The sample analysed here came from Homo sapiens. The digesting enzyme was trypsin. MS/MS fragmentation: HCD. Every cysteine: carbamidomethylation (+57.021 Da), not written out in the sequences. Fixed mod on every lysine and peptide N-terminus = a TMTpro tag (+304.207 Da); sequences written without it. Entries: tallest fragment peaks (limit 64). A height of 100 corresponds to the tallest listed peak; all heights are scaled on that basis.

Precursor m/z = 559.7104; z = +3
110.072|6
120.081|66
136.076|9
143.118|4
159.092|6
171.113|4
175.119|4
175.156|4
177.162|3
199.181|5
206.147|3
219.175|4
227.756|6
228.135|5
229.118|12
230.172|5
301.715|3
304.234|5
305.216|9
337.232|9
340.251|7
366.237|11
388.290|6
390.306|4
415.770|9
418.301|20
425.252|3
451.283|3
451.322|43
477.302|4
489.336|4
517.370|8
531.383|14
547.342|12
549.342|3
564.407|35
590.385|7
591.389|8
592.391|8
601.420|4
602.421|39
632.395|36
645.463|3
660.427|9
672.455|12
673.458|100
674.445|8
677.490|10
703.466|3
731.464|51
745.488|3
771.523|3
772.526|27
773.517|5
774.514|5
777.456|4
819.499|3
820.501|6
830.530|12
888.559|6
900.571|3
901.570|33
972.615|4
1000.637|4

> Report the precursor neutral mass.
The value is 1676.109 Da, the product of (m/z − 1.00728) and 3.

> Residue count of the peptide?
Number of residues: 10.

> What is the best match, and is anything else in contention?
LVDVVAVILK, 0.99

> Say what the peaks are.
731.464: b4
451.322: y1
632.395: b3
564.407: y2
901.570: b6
418.301: b1
830.530: b5
677.490: y3
305.216: whole tag
517.370: b2
390.306: a1
1000.637: b7
703.466: a4

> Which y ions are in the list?
y1, y2 and y3.

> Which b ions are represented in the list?
b1, b2, b3, b4, b5, b6 and b7.